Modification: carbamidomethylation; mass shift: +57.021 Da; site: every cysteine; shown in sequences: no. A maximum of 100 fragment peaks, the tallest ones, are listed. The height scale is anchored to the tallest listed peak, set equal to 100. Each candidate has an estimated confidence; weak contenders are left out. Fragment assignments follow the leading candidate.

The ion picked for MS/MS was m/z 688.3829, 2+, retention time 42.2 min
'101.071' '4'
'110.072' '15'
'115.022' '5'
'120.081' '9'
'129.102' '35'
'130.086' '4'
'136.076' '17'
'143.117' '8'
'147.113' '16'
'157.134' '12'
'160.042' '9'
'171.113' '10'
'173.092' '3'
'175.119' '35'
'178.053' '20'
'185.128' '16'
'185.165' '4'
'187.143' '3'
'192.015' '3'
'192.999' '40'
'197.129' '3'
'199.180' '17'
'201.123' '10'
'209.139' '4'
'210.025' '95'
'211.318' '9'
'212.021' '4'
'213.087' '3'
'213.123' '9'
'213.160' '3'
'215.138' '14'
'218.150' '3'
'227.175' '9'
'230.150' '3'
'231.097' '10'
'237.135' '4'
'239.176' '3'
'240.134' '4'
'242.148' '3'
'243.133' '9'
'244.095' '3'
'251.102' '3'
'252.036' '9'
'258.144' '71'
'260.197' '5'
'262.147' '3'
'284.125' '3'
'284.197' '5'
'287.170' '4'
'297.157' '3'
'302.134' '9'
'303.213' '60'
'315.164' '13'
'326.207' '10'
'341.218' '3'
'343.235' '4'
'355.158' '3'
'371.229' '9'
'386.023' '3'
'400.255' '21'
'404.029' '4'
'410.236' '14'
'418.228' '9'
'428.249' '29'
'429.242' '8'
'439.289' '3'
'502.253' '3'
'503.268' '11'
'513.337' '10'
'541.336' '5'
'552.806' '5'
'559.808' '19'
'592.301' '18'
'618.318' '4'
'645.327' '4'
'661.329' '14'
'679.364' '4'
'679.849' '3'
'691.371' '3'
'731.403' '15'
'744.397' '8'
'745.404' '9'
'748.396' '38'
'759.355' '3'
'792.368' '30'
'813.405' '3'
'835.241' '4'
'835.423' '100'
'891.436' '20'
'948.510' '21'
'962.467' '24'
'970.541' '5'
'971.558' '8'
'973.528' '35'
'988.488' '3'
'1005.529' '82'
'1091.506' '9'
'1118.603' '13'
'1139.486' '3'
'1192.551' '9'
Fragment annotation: y1+ +R 175.119, y2+ +K 303.213, y5+ +SSD 592.301, y6+ +V 691.371, y7+ +G 748.396, y8+ +S 835.423, y9+ +I 948.510, y10+ +G 1005.529, y10++ 503.268, y11+ +L 1118.603, y11++ 559.808, b3+ +SGL 258.144, b4+ +L 371.229, b5+ +G 428.249, b6+ +I 541.336, b3-H2O+ 240.134, b5-H2O+ 410.236, a3+ 230.150, a4+ 343.235, a5+ 400.255, a6+ 513.337, prec-H2O++ 679.364, int. GL-CO 143.117, int. GL 171.113, int. LL-CO 199.180, int. IS 201.123, int. LL 227.175, int. GLL 284.197, int. GISG 315.164, int. GLLG 341.218
Putative IDs:
1. SGLLGISGVSSDKR - near certain
PTMs: none; Elemental formula: C57H102N18O21; Backbone bonds with an ion: 9 of 13; Measured neutral mass: 1374.751 Da

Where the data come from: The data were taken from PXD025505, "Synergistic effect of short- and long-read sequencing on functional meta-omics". The sample: organism: human gut metagenome; material: feces; clinical group: healthy; extract: protein fraction from sequential DNA/RNA/protein extraction, in-gel tryptic digest. Enzymatic digestion was performed using trypsin. MS used: Q Exactive HF.